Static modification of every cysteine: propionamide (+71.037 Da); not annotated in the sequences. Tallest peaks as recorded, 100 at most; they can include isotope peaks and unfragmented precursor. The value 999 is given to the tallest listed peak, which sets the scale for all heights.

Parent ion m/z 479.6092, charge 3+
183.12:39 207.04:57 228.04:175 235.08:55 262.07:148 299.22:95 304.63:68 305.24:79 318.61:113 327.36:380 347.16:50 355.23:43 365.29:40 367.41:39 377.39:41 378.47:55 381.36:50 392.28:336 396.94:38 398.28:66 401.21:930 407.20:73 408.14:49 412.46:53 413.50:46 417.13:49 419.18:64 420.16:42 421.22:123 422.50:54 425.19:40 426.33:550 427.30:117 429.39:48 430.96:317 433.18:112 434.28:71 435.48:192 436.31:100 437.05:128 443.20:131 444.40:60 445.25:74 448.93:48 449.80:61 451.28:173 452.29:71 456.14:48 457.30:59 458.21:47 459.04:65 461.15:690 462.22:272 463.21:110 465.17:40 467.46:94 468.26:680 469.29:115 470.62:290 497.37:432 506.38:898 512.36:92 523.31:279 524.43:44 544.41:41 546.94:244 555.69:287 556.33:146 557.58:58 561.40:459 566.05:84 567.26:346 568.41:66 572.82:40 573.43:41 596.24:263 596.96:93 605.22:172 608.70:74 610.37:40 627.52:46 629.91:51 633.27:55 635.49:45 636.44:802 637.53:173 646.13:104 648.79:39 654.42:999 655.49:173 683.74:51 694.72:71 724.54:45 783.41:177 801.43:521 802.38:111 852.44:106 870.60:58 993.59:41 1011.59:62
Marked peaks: 305.24 is y3 +SAK, 468.26 is y4 +Y, 567.26 is y5 +V, 654.42 is y6 +S, 801.43 is y7 +F, 401.21 is y7++, 1011.59 is y9 +PL, 506.38 is y9++, 555.69 is y10++ +V, 605.22 is y11++ +V, 228.04 is b3 +AGV, 327.36 is b4 +V, 426.33 is b5 +V, 523.31 is b6 +P, 636.44 is b7 +L, 783.41 is b8 +F, 392.28 is b8++, 870.60 is b9 +S, 451.28 is y4-NH3, 546.94 is y10-H2O++, 299.22 is a4, 646.13 is b13++ or y12-H2O++, 427.30 is b5 iso1, 452.29 is y4-NH3 iso1, 469.29 is y4 iso1, 524.43 is b6 iso1, 568.41 is y5 iso1, 637.53 is b7 iso1, 655.49 is y6 iso1, 802.38 is y7 iso1
Peptide: AGVVVPLFSVYSAK - 0.99
Mods: none
Formula: C69H109N15O18
Error: -1.2 ppm
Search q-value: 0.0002
Observed mass: 1435.806 Da
Order not shown by the fragments: A1-V3, S12-K14

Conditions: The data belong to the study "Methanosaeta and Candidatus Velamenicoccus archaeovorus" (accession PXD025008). Enzymatic digestion was performed using trypsin. How were the spectra acquired? On LTQ Orbitrap Velos, using CID. Fragment m/z values are accurate only to about 0.5.